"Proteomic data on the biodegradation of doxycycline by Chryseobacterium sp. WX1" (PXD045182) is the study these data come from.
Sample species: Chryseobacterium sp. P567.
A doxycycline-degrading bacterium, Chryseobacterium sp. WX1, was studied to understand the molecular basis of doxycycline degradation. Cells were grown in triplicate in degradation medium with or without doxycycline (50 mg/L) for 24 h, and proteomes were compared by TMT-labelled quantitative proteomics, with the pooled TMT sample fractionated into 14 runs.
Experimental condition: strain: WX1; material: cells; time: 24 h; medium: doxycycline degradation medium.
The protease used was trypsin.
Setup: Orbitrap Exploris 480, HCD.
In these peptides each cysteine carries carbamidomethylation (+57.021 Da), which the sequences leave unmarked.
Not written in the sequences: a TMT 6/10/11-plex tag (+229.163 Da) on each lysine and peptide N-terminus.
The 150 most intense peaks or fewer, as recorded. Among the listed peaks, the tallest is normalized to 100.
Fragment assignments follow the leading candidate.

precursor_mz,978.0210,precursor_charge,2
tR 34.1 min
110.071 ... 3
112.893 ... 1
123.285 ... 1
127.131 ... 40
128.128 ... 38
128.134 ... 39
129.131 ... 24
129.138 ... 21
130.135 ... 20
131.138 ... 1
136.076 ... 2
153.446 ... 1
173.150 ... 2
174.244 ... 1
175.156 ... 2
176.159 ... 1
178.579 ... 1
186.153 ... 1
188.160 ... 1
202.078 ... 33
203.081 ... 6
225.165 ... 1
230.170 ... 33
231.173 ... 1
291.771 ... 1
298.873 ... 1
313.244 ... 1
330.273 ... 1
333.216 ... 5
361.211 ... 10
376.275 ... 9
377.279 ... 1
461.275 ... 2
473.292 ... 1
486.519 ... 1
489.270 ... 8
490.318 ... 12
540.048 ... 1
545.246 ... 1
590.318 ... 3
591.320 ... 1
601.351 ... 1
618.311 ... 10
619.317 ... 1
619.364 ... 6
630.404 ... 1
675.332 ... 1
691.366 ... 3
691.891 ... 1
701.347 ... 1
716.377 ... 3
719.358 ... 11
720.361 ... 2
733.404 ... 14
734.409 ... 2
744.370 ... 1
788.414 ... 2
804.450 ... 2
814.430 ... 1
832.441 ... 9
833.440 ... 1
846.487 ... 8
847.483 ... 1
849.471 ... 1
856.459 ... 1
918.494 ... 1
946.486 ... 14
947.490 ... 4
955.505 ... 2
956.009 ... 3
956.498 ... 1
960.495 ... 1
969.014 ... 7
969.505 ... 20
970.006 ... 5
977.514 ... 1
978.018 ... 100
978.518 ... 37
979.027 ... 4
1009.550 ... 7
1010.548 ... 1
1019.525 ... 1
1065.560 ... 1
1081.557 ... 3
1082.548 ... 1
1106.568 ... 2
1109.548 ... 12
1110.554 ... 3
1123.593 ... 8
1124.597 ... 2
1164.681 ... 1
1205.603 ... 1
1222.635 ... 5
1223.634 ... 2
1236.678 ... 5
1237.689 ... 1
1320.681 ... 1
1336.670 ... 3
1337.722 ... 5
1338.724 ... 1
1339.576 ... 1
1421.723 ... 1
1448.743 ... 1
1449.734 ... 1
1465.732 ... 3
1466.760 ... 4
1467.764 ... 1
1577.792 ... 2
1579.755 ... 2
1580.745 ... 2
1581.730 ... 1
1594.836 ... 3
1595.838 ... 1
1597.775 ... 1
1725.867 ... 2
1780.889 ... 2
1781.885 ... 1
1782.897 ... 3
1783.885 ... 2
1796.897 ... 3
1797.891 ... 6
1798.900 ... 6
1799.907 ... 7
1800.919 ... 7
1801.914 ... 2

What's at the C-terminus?
That is lysine (K).

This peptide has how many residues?
12 residues in total.

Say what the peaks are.
m/z 376.275: y1
m/z 490.318: y2
m/z 619.364: y3
m/z 733.404: y4
m/z 846.487: y5
m/z 1009.550: y6
m/z 1123.593: y7
m/z 1236.678: y8
m/z 1337.722: y9
m/z 1466.760: y10
m/z 1594.836: y11
m/z 361.211: b1
m/z 489.270: b2
m/z 618.311: b3
m/z 719.358: b4
m/z 832.441: b5
m/z 946.486: b6
m/z 1109.548: b7
m/z 1222.635: b8
m/z 1336.670: b9
m/z 1579.755: b11
m/z 473.292: y2-NH3
m/z 601.351: y3-H2O
m/z 716.377: y4-NH3
m/z 1106.568: y7-NH3
m/z 1448.743: y10-H2O
m/z 1449.734: y10-NH3
m/z 1577.792: y11-NH3
m/z 701.347: b4-H2O
m/z 814.430: b5-H2O
m/z 1205.603: b8-NH3
m/z 333.216: a1
m/z 461.275: a2
m/z 590.318: a3
m/z 691.366: a4
m/z 804.450: a5
m/z 918.494: a6
m/z 1081.557: a7
m/z 969.014: parent-H2O^2
m/z 969.505: parent-NH3^2
m/z 978.018: parent^2
m/z 136.076: imm. Y
m/z 230.170: whole tag
m/z 127.131: reporter
m/z 128.128: reporter
m/z 128.134: reporter
m/z 129.131: reporter
m/z 129.138: reporter
m/z 130.135: reporter
m/z 131.138: reporter
m/z 231.173: whole tag 13C
m/z 377.279: y1 13C
m/z 591.320: a3 13C
m/z 619.317: b3 13C
m/z 720.361: b4 13C
m/z 734.409: y4 13C
m/z 833.440: b5 13C
m/z 847.483: y5 13C
m/z 947.490: b6 13C
m/z 970.006: parent-NH3^2 13C
m/z 978.518: parent^2 13C
m/z 979.027: parent^2 13C2
m/z 1010.548: y6 13C
m/z 1110.554: b7 13C
m/z 1124.597: y7 13C
m/z 1223.634: b8 13C
m/z 1237.689: y8 13C
m/z 1338.724: y9 13C
m/z 1467.764: y10 13C
m/z 1580.745: b11 13C
m/z 1595.838: y11 13C

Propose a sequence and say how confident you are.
{"MQETLNYINENK": "99%"}